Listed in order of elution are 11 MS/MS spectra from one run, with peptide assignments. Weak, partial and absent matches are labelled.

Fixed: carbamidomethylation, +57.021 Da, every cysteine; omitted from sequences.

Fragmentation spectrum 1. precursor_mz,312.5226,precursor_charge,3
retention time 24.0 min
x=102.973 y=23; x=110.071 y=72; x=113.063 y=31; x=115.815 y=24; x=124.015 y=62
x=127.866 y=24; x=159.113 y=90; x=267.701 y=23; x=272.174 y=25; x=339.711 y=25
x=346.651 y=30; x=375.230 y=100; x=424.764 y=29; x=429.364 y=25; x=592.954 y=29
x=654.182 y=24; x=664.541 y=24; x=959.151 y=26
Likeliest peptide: SVAHLRPR 0.90
Interpreted peaks:
  375.230 y6 2+
  159.113 a2
  110.071 imm H
  424.764 y7 2+
  272.174 y2
  339.711 y5 2+

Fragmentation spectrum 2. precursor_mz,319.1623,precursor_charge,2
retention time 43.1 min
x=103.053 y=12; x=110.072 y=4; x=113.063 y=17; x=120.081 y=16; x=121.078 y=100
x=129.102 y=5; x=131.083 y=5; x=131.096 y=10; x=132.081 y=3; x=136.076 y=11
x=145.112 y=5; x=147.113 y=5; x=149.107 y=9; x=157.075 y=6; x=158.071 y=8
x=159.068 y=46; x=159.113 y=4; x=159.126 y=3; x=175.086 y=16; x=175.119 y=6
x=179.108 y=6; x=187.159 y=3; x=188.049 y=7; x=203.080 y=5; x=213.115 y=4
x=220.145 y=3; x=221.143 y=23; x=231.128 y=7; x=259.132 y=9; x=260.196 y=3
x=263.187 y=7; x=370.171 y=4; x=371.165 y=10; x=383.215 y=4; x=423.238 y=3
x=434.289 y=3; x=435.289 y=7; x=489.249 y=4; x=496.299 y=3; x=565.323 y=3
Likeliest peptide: unidentified

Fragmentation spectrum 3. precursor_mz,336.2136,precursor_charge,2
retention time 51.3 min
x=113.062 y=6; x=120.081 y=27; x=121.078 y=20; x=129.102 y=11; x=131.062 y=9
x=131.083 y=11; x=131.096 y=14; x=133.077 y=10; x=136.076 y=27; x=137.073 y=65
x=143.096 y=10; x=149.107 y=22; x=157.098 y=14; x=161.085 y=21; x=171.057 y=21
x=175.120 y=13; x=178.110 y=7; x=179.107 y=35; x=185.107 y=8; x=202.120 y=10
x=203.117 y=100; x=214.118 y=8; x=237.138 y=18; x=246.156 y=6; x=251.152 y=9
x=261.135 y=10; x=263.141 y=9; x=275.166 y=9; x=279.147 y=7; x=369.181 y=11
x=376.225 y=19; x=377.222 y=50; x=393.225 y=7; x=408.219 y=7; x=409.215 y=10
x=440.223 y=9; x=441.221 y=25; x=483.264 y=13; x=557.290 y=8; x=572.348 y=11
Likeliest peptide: VGGIIGR 0.40
Interpreted peaks:
  157.098 b2
  175.120 y1
  129.102 a2
  572.348 y6
  214.118 b3

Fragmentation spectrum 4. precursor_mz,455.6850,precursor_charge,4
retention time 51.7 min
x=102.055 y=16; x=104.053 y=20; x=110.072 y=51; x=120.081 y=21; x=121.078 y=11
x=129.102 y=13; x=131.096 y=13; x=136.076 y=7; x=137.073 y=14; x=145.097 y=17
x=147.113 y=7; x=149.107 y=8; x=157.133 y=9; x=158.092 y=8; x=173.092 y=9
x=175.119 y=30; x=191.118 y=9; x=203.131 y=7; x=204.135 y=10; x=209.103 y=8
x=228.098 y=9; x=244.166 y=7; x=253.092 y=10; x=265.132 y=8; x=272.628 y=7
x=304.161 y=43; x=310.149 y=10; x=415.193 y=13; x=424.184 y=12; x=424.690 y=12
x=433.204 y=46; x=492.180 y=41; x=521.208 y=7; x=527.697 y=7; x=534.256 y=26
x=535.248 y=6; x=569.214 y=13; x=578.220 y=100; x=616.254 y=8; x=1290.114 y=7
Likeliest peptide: unknown

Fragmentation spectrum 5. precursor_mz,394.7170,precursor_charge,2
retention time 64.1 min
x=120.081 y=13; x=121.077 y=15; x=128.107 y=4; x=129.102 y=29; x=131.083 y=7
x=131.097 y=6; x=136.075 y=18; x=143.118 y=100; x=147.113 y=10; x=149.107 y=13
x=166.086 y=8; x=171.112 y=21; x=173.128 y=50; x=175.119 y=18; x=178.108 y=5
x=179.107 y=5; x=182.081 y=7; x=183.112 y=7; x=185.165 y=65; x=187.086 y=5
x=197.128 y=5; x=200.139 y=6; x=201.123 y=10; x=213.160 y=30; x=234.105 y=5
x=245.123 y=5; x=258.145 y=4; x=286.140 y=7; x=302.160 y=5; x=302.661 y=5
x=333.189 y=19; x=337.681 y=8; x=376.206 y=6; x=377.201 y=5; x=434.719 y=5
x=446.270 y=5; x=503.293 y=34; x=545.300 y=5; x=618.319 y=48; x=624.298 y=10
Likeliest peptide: GLDGLWK 0.80
Interpreted peaks:
  143.118 a2
  618.319 y5
  503.293 y4
  129.102 y1-H2O
  171.112 b2
  333.189 y2
  624.298 b6-H2O
  147.113 y1
  286.140 b3
  446.270 y3
  258.145 a3

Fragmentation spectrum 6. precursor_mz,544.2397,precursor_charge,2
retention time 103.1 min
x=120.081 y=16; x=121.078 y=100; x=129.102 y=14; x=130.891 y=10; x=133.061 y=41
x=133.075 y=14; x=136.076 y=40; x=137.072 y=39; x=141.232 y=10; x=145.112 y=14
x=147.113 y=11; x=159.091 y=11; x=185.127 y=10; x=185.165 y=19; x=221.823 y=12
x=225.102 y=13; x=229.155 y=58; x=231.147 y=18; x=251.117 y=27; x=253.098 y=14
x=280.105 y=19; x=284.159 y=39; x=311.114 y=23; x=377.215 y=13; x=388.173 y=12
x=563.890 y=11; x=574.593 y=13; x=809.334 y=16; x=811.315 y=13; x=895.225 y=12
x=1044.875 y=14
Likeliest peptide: unassigned

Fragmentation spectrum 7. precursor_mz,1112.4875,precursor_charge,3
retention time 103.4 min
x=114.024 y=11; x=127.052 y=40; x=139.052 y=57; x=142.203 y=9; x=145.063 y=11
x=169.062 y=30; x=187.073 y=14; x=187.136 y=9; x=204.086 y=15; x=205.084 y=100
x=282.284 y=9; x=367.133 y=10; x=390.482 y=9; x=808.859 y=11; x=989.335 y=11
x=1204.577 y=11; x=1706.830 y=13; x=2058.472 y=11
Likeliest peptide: unknown

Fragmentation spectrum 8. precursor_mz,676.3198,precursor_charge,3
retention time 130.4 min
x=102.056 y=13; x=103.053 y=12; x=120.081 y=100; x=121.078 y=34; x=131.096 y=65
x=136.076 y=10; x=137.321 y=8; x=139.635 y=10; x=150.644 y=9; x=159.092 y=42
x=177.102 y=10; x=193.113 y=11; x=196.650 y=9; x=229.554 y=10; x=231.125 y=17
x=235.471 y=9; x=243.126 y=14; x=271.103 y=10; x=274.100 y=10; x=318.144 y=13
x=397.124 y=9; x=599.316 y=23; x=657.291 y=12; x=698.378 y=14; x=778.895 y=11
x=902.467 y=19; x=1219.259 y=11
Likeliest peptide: unassigned

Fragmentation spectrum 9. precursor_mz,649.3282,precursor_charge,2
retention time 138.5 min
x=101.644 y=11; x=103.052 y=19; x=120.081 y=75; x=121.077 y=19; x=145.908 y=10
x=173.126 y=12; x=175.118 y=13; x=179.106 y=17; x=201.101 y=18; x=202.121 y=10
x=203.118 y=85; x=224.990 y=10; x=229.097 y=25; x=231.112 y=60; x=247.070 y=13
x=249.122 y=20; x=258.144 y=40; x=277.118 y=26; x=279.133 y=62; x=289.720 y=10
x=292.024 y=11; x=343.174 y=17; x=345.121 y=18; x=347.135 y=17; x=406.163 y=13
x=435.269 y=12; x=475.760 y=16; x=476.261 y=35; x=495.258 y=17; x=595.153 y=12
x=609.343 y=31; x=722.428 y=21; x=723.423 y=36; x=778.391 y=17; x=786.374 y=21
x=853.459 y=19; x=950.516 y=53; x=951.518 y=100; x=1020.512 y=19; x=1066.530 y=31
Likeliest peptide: not identified

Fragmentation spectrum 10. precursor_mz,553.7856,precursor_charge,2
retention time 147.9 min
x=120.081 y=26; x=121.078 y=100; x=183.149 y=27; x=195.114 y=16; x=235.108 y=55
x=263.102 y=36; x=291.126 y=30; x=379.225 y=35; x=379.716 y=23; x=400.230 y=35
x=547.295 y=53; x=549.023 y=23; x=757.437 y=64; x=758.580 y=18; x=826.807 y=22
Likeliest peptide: DFSPLFPGAR 0.90
Interpreted peaks:
  757.437 y7
  235.108 a2
  547.295 y5
  263.102 b2
  379.225 y7 2+
  400.230 y4
  120.081 imm F

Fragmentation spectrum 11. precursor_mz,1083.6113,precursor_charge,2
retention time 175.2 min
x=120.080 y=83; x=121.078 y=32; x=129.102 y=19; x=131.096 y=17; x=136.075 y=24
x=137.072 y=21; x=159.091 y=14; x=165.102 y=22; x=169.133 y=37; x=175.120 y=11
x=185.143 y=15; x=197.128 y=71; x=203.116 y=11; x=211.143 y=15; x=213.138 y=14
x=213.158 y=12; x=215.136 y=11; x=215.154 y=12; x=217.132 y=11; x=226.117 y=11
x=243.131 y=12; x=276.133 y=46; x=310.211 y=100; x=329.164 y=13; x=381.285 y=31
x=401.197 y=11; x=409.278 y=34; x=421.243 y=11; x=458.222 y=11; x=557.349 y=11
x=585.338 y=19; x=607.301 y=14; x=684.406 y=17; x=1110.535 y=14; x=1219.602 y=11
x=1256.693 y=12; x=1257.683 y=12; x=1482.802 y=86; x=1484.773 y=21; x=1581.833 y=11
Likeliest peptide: FQPVLVPEPTVDETIQILK 0.60
Interpreted peaks:
  310.211 internal-PVL
  1482.802 y13
  120.080 imm F
  276.133 b2
  409.278 internal-PVLV
  585.338 b5
  129.102 y1-H2O
  684.406 b6
  1256.693 y11

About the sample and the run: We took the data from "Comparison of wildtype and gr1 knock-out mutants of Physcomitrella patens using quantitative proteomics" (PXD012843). Taxon: Physcomitrium patens. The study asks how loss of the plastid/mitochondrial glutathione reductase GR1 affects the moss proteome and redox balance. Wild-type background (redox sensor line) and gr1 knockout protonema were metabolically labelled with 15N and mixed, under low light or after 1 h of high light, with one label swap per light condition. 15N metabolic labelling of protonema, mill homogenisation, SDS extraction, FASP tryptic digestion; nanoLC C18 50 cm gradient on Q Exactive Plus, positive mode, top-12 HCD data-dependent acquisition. Conditions of this sample: material: protonema; treatment: low light; mixed genotypes: wild type background (plastid roGFP2 sensor line) and gr1 knockout. The protein sample was treated with trypsin for digestion. Fragmentation technique: HCD.